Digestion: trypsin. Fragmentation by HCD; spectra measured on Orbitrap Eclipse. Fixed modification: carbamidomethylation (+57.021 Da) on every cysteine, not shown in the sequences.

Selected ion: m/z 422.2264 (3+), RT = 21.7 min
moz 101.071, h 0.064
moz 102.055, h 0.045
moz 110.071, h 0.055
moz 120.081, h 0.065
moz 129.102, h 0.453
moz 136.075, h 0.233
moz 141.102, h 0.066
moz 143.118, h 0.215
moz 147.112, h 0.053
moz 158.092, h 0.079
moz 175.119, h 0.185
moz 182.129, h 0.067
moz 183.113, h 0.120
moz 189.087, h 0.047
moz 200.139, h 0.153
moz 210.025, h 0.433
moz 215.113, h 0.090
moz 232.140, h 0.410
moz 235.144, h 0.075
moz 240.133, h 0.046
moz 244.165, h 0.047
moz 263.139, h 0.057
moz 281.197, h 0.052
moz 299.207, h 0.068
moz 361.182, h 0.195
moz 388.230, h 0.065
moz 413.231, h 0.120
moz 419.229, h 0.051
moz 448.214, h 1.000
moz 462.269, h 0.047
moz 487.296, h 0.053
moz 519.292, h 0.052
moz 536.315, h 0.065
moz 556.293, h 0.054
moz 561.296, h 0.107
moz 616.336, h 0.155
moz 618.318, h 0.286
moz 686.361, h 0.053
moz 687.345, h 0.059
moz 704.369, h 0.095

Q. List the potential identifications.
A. AKVYGQGLSEGR, near certain, 98%

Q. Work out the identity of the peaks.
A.
  175.119 y1
  232.140 y2
  361.182 y3
  448.214 y4
  561.296 y5
  618.318 y6
  200.139 b2
  299.207 b3
  462.269 b4
  519.292 b5
  704.369 b7
  158.092 y1-NH3
  215.113 y2-NH3
  182.129 b2-H2O
  183.113 b2-NH3
  281.197 b3-H2O
  141.102 b3-H2O++
  686.361 b7-H2O
  687.345 b7-NH3
  235.144 int(VY-CO)
  263.139 int(VY)
  101.071 immonium Q
  102.055 immonium E
  136.075 immonium Y

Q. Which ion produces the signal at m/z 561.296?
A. mz=561.296; ion=y5; description=the last 5 residues (LSEGR), charge 1+